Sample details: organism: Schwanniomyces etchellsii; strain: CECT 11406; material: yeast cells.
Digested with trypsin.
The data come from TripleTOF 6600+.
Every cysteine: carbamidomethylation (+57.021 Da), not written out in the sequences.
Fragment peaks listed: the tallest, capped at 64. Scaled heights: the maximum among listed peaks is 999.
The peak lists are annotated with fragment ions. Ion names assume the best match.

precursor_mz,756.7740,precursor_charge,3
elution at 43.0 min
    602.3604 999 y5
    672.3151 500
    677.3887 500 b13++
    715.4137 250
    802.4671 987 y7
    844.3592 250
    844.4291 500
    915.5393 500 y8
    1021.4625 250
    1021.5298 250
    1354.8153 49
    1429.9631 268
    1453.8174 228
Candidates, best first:
#1 GLILLEKGELSEALSLLENVK (uncertain, 60%)
#2 other (uncertain, 40%)
Precursor neutral mass: 2267.300 Da